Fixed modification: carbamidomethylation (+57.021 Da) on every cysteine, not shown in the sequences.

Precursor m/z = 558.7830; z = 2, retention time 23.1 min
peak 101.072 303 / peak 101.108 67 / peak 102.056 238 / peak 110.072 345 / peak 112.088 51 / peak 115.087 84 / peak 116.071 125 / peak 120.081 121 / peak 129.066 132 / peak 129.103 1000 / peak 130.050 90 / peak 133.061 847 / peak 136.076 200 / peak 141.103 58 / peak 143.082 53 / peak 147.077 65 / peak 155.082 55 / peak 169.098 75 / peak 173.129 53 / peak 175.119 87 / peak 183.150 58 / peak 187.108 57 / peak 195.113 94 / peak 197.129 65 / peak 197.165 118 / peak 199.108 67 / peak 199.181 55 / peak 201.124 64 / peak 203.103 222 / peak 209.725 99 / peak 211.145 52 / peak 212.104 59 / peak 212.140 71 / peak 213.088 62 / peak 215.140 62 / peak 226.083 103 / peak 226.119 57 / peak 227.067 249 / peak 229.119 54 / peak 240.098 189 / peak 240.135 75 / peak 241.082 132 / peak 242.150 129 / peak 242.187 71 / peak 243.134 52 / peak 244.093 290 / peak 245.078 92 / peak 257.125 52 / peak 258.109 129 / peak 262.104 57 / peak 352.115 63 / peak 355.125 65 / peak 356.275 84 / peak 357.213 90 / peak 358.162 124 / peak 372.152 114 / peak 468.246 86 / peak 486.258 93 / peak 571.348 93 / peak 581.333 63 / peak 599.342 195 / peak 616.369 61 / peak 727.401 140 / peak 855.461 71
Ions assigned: 101.072 is imm. Q, 101.108 is a1, 102.056 is imm. E, 133.061 is y1, 242.187 is b2, 244.093 is y2-H2O, 245.078 is y2-NH3, 262.104 is y2, 357.213 is b3, 358.162 is internal-LDE, 372.152 is y3-H2O, 468.246 is b4-H2O, 486.258 is b4, 571.348 is a5, 581.333 is b5-H2O, 599.342 is b5, 727.401 is b6, 855.461 is b7
Possible peptides:
#1 KLDELQQEN: confident
Modified residues: none | Intensity explained: 36% | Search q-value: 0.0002 | Order taken from the database: K1-L2

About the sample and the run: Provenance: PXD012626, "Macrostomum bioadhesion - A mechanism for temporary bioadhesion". The biological source of the sample is Macrostomum lignano. Sample conditions: strain: DV1; material: tail tissue; extract: deglycosylated. The peptides result from digestion with Lys-N. MS2 spectra: HCD, acquired on Q Exactive.